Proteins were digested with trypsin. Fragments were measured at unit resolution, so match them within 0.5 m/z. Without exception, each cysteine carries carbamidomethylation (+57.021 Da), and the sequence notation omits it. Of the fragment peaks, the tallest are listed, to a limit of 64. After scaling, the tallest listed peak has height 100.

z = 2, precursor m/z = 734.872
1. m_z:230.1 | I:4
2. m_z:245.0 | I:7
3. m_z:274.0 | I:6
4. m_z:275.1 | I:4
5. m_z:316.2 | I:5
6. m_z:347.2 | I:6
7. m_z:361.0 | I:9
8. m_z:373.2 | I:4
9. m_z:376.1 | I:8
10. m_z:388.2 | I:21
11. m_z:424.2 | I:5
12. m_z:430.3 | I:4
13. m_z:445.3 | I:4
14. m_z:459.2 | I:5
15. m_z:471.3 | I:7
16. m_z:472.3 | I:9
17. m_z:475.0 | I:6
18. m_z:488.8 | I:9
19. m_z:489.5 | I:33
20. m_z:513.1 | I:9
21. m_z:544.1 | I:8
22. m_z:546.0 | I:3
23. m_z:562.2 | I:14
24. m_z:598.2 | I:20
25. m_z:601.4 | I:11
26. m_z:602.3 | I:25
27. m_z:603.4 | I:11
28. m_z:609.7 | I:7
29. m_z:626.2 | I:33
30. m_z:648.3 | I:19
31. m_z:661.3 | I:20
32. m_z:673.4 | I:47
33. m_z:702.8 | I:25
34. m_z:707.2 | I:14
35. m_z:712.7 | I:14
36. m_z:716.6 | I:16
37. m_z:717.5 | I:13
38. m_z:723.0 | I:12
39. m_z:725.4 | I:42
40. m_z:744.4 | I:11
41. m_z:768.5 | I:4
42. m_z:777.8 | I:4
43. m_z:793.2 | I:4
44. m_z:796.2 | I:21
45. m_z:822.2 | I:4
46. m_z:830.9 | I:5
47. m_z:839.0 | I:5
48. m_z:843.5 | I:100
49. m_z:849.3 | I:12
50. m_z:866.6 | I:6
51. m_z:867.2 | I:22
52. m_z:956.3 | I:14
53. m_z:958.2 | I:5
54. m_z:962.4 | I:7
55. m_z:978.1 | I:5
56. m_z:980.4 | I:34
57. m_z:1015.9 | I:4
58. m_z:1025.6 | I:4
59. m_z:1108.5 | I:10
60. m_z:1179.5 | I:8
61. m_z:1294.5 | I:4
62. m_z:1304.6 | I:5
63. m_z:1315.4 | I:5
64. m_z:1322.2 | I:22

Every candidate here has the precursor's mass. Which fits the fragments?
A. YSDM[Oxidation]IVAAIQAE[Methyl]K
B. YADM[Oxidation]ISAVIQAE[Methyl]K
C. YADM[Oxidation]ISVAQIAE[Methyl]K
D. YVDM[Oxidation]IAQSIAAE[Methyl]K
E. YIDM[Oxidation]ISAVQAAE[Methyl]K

Option A. Tally of matched b and y ions: 17 for A, 10 for B, 9 for C, 7 for D and 4 for E.

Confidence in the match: 0.90
Labelled peaks: {"361.0": "y3", "489.5": "y4", "602.3": "y5", "673.4": "y6", "744.4": "y7", "843.5": "y8", "956.3": "y9", "513.1": "b4", "626.2": "b5", "796.2": "b7", "867.2": "b8", "980.4": "b9", "1108.5": "b10", "1179.5": "b11", "471.3": "y4-H2O", "472.3": "y4-NH3", "707.2": "b6-H2O", "849.3": "b8-H2O", "962.4": "b9-H2O", "1304.6": "b12-H2O", "598.2": "a5", "1294.5": "a12", "603.4": "y5 iso1"}